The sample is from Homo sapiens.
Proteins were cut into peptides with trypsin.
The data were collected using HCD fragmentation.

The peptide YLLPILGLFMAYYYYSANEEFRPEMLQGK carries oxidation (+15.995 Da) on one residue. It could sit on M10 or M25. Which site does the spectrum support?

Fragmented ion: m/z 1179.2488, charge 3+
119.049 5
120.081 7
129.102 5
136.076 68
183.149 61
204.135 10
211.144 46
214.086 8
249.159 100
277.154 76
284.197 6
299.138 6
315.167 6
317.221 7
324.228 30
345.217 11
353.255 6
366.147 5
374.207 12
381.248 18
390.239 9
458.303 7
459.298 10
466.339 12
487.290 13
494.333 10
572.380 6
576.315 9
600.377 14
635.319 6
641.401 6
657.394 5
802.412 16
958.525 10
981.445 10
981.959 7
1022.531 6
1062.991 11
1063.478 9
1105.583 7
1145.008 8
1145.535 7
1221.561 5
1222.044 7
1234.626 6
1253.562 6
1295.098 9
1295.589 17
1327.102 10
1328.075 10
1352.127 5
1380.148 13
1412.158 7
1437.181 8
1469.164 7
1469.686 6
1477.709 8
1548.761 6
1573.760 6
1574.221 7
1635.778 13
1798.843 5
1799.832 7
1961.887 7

The ion evidence from y7 at 802.412, y17^2 at 1062.991 and y14 at 1635.778 matches a modified M10 and not a modification on M25. The modified site is M10, giving YLLPILGLFM[+15.9949]AYYYYSANEEFRPEMLQGK.

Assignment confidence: 99%
Annotation:
a2	249.159
b2	277.154
imm(Y)	136.076
LP-CO internal	183.149
LP internal	211.144
LLP internal	324.228
PILG internal	381.248
y21-CH4SO^2 iso1	1295.589
y7	802.412
b5	600.377
b4	487.290
y14	1635.778
y23-CH4SO^2	1380.148
y17^2	1062.991
a4	459.298
y2	204.135
y16^2	981.445
PILGL internal	494.333
y8	958.525
y21^2	1327.102
y5	576.315
b3	390.239
y21-CH4SO^2	1295.098
y12	1477.709
y23^2	1412.158
y9	1105.583
y15 iso1	1799.832
imm(F)	120.081
y16	1961.887
ILG internal	284.197
y13	1548.761
y10	1234.626
PILGLF internal	641.401
a5	572.380
y3-NH3	315.167
y26^2	1573.760
y20^2	1253.562
y20-CH4SO^2	1221.561
y15	1798.843
y1-H2O	129.102
FM[+15.9949]A internal	366.147